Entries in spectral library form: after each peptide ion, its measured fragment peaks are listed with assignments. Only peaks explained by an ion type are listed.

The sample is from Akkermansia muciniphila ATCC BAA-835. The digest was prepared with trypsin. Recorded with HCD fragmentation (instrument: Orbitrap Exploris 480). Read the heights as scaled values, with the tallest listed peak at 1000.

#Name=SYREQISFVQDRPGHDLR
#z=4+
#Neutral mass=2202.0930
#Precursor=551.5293
101.071(43) <imm(Q)>|102.055(27) <imm(E)>|110.071(26) <imm(H)>|120.081(350) <imm(F)>|136.076(55) <imm(Y)>|175.119(121) <y1>|
201.123(28) <int IS>|207.112(128) <int SF-CO>|223.108(140) <a2>|235.108(61) <int SF>|251.102(23) <b2>|271.177(21) <y2-NH3>|
288.203(1000) <y2>|323.650(30) <b5-H2O^2+>|324.144(33) <b5-NH3^2+>|332.656(103) <b5^2+>|375.200(198) <int FVQ>|389.198(21) <b6^2+>|
398.211(52) <y10^3+>|400.194(18) <int QDR>|403.229(32) <y3>|414.210(33) <int REQ>|423.709(38) <b7-H2O^2+>|424.202(39) <b7-NH3^2+>|
425.736(187) <y7^2+>|432.715(88) <b7^2+>|447.232(20) <y11^3+>|474.734(18) <y8-NH3^2+>|483.249(157) <y8^2+>|499.265(19) <int VQDR>|
508.251(23) <a4>|518.236(35) <b4-H2O>|536.246(92) <b4>|538.273(56) <y9-H2O^2+>|538.767(129) <y9-NH3^2+>|547.278(638) <y9^2+>|
577.271(38) <int YREQ>|579.295(29) <y5-H2O>|588.304(31) <y10-NH3^2+>|596.813(644) <y10^2+>|636.309(106) <a5>|647.281(21) <b5-NH3>|
651.674(74) <y16^3+>|661.836(39) <y11-NH3^2+>|664.305(700) <b5>|670.347(618) <y11^2+>|694.363(117) <y6>|704.859(69) <y12-H2O^2+>|
705.354(99) <y12-NH3^2+>|706.029(34) <y17^3+>|713.863(904) <y12^2+>|749.395(129) <a6>|760.366(22) <b6-NH3>|770.406(87) <y13^2+>|
777.389(163) <b6>|832.416(19) <b14^2+>|836.424(32) <a7>|846.412(102) <b7-H2O>|864.421(169) <b7>|948.463(24) <y8-NH3>|
983.497(55) <a8>|994.465(23) <b8-NH3>|1011.490(127) <b8>|1076.524(20) <y9-NH3>
END
Confidence in the match: high, 99%